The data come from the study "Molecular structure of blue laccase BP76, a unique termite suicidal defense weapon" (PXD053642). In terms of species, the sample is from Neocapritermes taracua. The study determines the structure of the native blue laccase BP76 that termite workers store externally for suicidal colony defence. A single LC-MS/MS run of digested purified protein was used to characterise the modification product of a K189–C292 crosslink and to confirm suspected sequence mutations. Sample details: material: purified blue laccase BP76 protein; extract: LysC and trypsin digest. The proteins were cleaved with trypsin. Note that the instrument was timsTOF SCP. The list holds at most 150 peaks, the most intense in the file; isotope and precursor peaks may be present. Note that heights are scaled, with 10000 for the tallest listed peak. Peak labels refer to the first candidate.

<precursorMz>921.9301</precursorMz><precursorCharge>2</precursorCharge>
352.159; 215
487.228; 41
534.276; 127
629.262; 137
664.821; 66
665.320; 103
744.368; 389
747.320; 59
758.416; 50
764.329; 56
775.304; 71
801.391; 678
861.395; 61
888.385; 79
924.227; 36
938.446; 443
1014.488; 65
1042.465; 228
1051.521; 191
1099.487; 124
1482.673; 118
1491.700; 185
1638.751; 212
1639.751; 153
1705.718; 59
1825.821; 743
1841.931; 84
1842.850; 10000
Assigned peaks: 744.37: y6 | 801.39: y7 +G | 938.45: y8 +H | 1051.52: y9 +L | 664.82: y11²⁺ +NY | 1491.70: y12 +Y | 1638.75: y13 +F | 352.16: b3 +FGF | 629.26: b5 +YN | 1042.47: b8 +YLH | 1099.49: b9 +G | 775.30: b6-NH3 | 888.39: b7-NH3 | 1842.85: precursor | 665.32: y11²⁺ isotope | 1639.75: y13 isotope
Best hit: FGFYNYLHGPNPFNR 0.90
Formula: C89H115N23O21; Monoisotopic mass: 1841.8638 Da; Bond coverage: 8 of 14; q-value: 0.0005; Protein: Laccase BP76 (A0A0S3AND7); Cleavage: one end was not made by the enzyme